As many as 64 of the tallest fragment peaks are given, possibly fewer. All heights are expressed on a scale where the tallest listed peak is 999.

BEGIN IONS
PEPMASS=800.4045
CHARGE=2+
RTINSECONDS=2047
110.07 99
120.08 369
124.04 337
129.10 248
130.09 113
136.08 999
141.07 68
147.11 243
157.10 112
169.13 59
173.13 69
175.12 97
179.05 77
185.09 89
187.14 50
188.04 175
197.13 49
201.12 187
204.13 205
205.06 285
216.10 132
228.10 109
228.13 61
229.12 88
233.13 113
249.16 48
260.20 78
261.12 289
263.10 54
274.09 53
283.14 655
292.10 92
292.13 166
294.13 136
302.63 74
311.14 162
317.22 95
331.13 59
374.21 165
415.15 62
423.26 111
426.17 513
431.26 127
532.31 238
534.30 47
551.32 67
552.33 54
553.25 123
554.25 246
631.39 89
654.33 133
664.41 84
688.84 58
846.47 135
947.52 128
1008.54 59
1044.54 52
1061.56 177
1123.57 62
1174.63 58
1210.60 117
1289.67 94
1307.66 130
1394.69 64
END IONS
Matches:
* YFDLNTSQVTNLGK, probability 99%
Molecular formula: C71H110N18O24; Calculated monoisotopic mass: 1598.7940 Da; Precursor mass error: +0.3 ppm; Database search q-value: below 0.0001; Protein: Mitotic checkpoint protein bub3 (EmuJ_000256300, A0A087W275); Protein positions: 86-99; Protein's organism: Echinococcus multilocularis; Stretches of unproven order: Y1-F2, S7-V9
Ion assignments:
  147.11 y1
  204.13 y2
  317.22 y3
  431.26 y4
  532.31 y5
  846.47 y8
  947.52 y9
  1061.56 y10
  1174.63 y11
  1289.67 y12
  311.14 b2
  426.17 b3
  129.10 y1-H2O
  130.09 y1-NH3
  1044.54 y10-NH3
  283.14 a2
  173.13 int VT-CO
  201.12 int VT
  216.10 int NT
  228.13 int LN
  229.12 int DL
  263.10 int FD
  120.08 imm F
  136.08 imm Y
Another precursor seems to contribute: GM[+15.9949]SPSDDEVLQYIK, 2+, precursor 799.37. Ions: b2 205.06, y2 260.20, b3 292.10, y3 423.26, y4 551.32, y5 664.41

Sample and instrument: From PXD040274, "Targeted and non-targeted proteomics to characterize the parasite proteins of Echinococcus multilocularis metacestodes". Taxonomy: Echinococcus multilocularis. Sample details: material: metacestode vesicle tissue; method: nanoLC C18, Q Exactive, data-dependent label-free. The sample was digested using trypsin. The spectra were recorded with HCD fragmentation.